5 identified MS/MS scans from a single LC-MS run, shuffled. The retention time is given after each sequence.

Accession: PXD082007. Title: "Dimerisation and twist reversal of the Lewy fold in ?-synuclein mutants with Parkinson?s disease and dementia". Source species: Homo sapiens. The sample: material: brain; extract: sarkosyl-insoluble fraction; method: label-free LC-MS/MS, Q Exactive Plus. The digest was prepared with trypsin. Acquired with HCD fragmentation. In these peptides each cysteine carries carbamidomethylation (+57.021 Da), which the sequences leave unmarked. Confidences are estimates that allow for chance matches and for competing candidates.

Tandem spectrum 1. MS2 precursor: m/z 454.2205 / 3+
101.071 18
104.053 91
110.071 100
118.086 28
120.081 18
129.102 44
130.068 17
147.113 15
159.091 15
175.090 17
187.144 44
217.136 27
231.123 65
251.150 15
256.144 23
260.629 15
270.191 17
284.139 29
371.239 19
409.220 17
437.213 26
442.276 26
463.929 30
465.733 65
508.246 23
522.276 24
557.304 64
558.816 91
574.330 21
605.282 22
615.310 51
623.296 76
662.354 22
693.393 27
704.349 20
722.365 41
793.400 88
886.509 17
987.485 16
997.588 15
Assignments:
623.30  y5
722.37  y6
793.40  y7
465.73  y8++
522.28  y9++
615.31  y11++
175.09  a2
437.21  internal-ADLH
104.05  M immonium
110.07  H immonium
Call: MADLHAVPRGMY
P(correct): 99%
Close rivals: none
tR = 96.8 min

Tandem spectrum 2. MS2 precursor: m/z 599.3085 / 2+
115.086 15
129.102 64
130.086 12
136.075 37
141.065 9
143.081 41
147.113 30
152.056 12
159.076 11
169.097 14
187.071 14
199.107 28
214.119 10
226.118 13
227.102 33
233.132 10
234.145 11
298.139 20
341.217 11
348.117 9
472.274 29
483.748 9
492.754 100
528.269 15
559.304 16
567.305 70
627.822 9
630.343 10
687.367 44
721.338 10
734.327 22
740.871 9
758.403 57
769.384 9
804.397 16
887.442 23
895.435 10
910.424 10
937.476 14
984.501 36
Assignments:
147.11  y1
472.27  y4
559.30  y5
630.34  y6
687.37  y7
758.40  y8
887.44  y9
984.50  y10
492.75  y10++
528.27  y11++
143.08  b2
214.12  b3
129.10  y1-H2O
130.09  y1-NH3
483.75  y10-H2O++
115.09  a2
141.07  internal-AS-H2O
159.08  internal-AS
169.10  internal-AP
199.11  internal-PE-CO
227.10  internal-PE
298.14  internal-APE
Call: AAAPEAGASPVEK
P(correct): 99%
Close rivals: none
tR = 25.1 min

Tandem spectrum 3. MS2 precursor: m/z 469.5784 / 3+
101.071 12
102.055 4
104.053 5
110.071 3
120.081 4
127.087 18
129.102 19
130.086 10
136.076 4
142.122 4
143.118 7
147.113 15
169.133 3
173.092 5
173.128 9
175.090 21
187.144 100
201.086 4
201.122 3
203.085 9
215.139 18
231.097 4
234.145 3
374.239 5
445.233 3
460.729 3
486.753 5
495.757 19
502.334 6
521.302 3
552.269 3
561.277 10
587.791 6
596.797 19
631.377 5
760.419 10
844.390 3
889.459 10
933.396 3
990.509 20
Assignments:
147.11  y1
374.24  y3
502.33  y4
631.38  y5
760.42  y6
889.46  y7
445.23  y7++
990.51  y8
495.76  y8++
561.28  y9++
596.80  y10++
215.14  b2
129.10  y1-H2O
130.09  y1-NH3
486.75  y8-H2O++
552.27  y9-H2O++
587.79  y10-H2O++
187.14  a2
175.09  internal-AM-CO
203.09  internal-AM
231.10  internal-TE
102.06  E immonium
104.05  M immonium
Call: TLAMTEEEKNIK
P(correct): 99%
Close rivals: none
tR = 53.2 min

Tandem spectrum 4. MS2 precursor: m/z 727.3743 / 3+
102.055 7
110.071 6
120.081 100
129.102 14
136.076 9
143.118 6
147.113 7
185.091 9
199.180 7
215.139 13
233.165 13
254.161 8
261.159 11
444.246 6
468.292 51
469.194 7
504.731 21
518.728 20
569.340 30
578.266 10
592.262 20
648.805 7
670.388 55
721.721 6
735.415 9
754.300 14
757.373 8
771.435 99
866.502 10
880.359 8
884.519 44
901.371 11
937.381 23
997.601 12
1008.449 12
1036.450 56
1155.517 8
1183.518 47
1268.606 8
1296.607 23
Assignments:
215.14  y2
468.29  y4
569.34  y5
670.39  y6
771.44  y7
884.52  y8
997.60  y9
880.36  b7
937.38  b8
469.19  b8++
1036.45  b9
518.73  b9++
1183.52  b10
592.26  b10++
1296.61  b11
648.81  b11++
866.50  y8-H2O
1008.45  a9
1155.52  a10
1268.61  a11
233.17  internal-FL-CO
254.16  internal-PR
261.16  internal-FL
102.06  E immonium
120.08  F immonium
Call: AFERCSEGVFLLTTTPRPV
P(correct): 99%
Close rivals: none
tR = 143.8 min

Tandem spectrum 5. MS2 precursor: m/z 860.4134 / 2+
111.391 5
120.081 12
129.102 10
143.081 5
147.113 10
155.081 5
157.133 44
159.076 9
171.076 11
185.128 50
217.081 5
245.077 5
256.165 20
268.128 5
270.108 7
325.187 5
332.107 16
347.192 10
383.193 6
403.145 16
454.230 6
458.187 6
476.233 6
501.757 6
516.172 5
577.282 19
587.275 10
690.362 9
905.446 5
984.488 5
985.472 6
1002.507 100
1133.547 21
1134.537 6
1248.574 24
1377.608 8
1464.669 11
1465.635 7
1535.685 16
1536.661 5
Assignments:
147.11  y1
347.19  y3
476.23  y4
577.28  y5
690.36  y6
1002.51  y9
501.76  y9++
1133.55  y10
1248.57  y11
1377.61  y12
1535.69  y14
185.13  b2
256.17  b3
129.10  y1-H2O
984.49  y9-H2O
985.47  y9-NH3
325.19  b4-H2O
454.23  b5-H2O
157.13  a2
159.08  internal-AS
217.08  internal-SE
245.08  internal-ED
332.11  internal-SED
403.15  internal-ASED
Call: AIASEDMPNTLTEAEK
P(correct): 90%
Close rivals: none
tR = 98.4 min